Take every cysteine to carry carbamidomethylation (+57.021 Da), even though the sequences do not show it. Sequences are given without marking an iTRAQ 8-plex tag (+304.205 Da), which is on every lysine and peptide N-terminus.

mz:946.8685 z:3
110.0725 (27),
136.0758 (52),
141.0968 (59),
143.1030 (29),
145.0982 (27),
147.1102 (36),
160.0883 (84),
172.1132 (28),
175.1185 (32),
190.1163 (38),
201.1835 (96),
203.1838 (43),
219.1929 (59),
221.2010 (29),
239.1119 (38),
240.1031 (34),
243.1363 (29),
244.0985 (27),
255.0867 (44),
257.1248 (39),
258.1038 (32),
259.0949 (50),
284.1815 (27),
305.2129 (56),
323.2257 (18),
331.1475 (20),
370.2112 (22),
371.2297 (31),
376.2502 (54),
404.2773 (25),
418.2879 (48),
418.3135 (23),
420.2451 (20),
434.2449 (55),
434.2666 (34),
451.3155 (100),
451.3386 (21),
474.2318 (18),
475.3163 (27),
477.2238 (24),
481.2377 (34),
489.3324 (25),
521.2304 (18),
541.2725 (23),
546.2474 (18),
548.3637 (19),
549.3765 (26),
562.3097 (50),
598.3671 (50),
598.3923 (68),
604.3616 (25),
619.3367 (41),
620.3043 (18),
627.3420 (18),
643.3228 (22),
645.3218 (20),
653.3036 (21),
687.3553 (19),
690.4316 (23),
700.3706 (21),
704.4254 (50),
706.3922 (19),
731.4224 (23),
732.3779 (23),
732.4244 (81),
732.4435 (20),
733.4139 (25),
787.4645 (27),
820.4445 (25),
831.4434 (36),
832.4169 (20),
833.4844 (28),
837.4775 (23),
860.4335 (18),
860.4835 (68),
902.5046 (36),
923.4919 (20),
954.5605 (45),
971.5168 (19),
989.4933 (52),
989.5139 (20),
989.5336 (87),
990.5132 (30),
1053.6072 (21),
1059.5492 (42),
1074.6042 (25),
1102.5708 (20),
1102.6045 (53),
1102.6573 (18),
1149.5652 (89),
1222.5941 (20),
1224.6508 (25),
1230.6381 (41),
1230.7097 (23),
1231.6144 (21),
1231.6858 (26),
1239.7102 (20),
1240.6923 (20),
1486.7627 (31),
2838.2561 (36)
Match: EQGIQEIQQQIGEVNEIFK - 99%
Mods: only the fixed ones | Chemical formula: C111[13C]14H204N32[15N]2O40 | Calculated mass: 2837.5384 Da | Bond coverage: 12 of 18 | Observed mass: 2837.584 Da | Order not fixed by the main ion series: E1-Q2, G12-E13, N15-I17
Fragment matches: y1 451.3155; y2 598.3923; y5 954.5605; y6 1053.6072; y8 1239.7102; b2 562.3097; b3 619.3367; b4 732.4244; b5 860.4835; b6 989.5139; b7 1102.6045; b10 1486.7627; b6-H2O 971.5168; a4 704.4254; a7 1074.6042; whole tag 305.2129

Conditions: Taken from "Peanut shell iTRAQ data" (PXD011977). Species sampled: Arachis hypogaea. Sample conditions: run type: fraction series; material: shell; extract: high-pH reversed-phase peptide fraction; itraq channels: mixed treatment conditions. Enzyme used for proteolysis: trypsin. Instrument: TripleTOF 5600.